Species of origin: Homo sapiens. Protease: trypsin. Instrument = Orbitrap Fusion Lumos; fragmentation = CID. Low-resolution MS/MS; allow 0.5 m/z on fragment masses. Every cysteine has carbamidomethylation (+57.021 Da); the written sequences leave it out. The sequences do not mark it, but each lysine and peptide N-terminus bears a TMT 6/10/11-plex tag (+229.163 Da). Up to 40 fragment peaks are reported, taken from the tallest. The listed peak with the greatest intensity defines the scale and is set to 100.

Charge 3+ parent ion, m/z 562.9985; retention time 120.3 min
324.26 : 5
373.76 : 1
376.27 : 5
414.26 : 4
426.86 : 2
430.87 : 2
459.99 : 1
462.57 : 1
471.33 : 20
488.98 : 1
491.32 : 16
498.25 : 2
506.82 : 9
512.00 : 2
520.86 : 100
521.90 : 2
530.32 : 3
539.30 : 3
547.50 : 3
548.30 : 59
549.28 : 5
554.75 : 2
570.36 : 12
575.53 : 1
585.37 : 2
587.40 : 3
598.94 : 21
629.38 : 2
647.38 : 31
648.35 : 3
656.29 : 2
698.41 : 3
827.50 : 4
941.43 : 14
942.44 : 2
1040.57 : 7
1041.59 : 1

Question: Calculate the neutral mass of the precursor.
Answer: Multiplying (m/z − 1.00728) by 3 gives a neutral mass of 1685.974 Da.

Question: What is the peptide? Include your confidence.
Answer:
- QLNLENVVGDK [99%]

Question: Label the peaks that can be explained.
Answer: 520.86 b7++, 548.30 y3, 647.38 y4, 598.94 b9++, 471.33 b2, 491.32 y2, 941.43 b6, 570.36 b8++, 1040.57 b7, 324.26 y4++, 376.27 y1, 549.28 y3 isotope, 414.26 b5++, 827.50 b5, 698.41 b4, 530.32 y3-H2O, 648.35 y4 isotope, 512.00 b7-H2O++, 430.87 y6++, 942.44 b6 isotope, 585.37 b3, 1041.59 b7 isotope

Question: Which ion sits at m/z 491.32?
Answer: m/z 491.32 is assigned as y2, that is, the last 2 residues (DK), charge 1+.